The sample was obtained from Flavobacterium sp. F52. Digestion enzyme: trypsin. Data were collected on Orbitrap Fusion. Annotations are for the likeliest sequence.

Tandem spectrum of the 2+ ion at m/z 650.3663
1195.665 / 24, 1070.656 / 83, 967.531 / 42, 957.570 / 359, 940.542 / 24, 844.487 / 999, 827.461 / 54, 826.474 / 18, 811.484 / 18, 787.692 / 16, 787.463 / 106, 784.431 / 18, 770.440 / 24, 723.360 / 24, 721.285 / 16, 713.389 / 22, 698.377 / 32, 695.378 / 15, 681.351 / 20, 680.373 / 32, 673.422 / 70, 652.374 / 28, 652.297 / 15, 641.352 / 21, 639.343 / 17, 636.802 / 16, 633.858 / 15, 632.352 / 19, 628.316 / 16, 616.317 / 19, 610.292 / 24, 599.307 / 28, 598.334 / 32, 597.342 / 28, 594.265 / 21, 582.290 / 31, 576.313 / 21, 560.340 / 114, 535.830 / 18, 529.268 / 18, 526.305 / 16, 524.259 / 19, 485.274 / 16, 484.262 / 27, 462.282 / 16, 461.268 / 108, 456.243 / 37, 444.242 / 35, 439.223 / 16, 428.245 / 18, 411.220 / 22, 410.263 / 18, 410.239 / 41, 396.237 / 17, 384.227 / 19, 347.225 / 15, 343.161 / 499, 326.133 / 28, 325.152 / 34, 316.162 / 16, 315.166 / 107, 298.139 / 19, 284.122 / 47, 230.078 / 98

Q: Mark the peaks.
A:
y_3 +TVK	347.225
y_4 +N	461.268
y_5 +V	560.340
y_6 +L	673.422
y_7 +N	787.463
y_8 +G	844.487
y_9 +I	957.570
y_10 +L	1070.656
y_10(2+)	535.830
b_2 +ND	230.078
b_3 +L	343.161
b_4 +I	456.243
y_4-NH3	444.242
y_7-NH3	770.440
y_8-H2O	826.474
y_8-NH3	827.461
y_9-NH3	940.542
b_3-H2O	325.152
b_3-NH3	326.133
b_4-NH3	439.223
b_7-NH3	723.360
a_3	315.166
a_4	428.245
p-H2O(2+)	641.352

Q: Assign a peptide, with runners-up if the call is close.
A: NDLIGNLVNTVK [confident]

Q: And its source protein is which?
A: LemA family protein (BWK62_09795, A0A0X8C3B2, Flavobacterium columnare), residues 50 to 61; number of other genes with the same peptide: 4.

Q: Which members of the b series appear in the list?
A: b2, b3 and b4.

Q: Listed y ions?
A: y3, y4, y5, y6, y7, y8, y9 and y10.

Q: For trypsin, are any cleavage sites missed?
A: No, none.